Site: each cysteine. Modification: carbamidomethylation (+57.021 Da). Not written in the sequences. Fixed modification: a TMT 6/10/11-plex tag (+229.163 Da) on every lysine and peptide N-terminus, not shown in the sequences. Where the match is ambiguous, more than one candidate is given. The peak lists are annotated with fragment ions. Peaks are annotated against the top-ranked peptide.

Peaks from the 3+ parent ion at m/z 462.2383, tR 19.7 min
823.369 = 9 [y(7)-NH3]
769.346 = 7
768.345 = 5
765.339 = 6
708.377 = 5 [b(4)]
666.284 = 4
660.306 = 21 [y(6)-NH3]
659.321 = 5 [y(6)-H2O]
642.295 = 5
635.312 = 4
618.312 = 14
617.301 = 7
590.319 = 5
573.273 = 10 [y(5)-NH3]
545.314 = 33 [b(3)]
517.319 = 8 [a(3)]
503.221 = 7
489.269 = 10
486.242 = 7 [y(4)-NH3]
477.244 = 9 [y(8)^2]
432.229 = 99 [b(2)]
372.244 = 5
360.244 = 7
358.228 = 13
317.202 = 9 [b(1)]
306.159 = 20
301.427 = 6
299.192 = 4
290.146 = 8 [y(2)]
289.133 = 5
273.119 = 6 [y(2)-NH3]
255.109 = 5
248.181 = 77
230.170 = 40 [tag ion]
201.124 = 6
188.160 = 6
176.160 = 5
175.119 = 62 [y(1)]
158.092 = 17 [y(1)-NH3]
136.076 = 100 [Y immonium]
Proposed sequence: SDLYSSGRDR
Probability: 99%
Formula: C54[13C]4H94N17[15N]O21 | Calculated monoisotopic mass: 1383.6945 Da | Precursor error: -1.1 ppm | Intensity explained: 66% | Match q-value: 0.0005 | Order not fixed by the main ion series: S5-R8

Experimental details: The sample is from Mus musculus. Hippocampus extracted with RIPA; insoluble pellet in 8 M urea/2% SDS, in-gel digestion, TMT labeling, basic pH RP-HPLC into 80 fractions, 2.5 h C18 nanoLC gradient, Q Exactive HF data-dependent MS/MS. Conditions of this sample: run type: fraction series; material: hippocampus; time: 12 months of age; extract: RIPA-insoluble fraction (8 M urea, 2% SDS); tmt mix: wild type and N40K transgenic; fraction: 32. enzyme=trypsin. Which instrument and fragmentation? Q Exactive HF and HCD.